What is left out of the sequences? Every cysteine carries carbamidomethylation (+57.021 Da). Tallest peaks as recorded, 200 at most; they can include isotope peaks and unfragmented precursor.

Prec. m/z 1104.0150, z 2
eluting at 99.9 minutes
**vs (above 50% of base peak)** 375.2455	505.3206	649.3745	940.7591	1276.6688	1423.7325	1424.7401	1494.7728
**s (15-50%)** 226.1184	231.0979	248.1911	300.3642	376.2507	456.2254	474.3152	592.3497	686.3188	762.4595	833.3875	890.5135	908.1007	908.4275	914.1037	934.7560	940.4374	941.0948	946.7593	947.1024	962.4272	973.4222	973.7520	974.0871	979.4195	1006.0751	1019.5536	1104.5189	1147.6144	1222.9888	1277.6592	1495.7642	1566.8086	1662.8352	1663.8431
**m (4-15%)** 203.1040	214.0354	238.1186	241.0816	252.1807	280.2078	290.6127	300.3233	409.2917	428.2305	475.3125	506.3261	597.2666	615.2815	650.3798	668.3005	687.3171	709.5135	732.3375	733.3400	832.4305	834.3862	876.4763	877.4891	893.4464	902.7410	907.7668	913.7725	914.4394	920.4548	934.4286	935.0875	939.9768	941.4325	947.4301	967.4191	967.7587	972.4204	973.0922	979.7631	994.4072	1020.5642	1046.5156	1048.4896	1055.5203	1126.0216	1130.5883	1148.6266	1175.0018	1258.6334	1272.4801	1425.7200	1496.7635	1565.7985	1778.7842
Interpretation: TEFS(ph)PAAFEQEQLGSPQVR(+6) [99%]
Mods: phosphorylation on S4 and a heavy SILAC label on R19 | Monoisotopic mass: 2206.0039 Da | Mass error: +5.2 ppm | Measured neutral mass: 2206.015 Da
Fragment ions: 280.2078 -> y2, 505.3206 -> y4, 592.3497 -> y5, 649.3745 -> y6, 762.4595 -> y7, 890.5135 -> y8, 1019.5536 -> y9, 1147.6144 -> y10, 1276.6688 -> y11, 1423.7325 -> y12, 1494.7728 -> y13, 1565.7985 -> y14, 1662.8352 -> y15, 231.0979 -> b2, 1130.5883 -> y10-NH3, 1258.6334 -> y11-H2O, 939.9768 -> y17-H3PO4 2+, 615.2815 -> b6-H3PO4, 686.3188 -> b7-H3PO4, 833.3875 -> b8-H3PO4, 962.4272 -> b9-H3PO4, 203.1040 -> a2, 226.1184 -> internal PQ, 506.3261 -> y4 iso1, 650.3798 -> y6 iso1, 687.3171 -> b7-H3PO4 iso1, 834.3862 -> b8-H3PO4 iso1, 1020.5642 -> y9 iso1, 1148.6266 -> y10 iso1, 1424.7401 -> y12 iso1, 1495.7642 -> y13 iso1, 1496.7635 -> y13 iso2, 1566.8086 -> y14 iso1, 1663.8431 -> y15 iso1

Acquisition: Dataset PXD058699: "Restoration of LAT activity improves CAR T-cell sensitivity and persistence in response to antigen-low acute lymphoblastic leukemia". Biological source: Homo sapiens. Experimental condition: strain: Jurkat (CD22BBz CAR clone) co-incubated with NALM6; material: cells; time: 15 min co-incubation; extract: phosphopeptides (TiO2 and Fe-NTA enrichment); fraction: high pH fraction 6. The peptides come from proteins digested with trypsin. Instrument used: Q Exactive HF-X. Fragmentation used: HCD.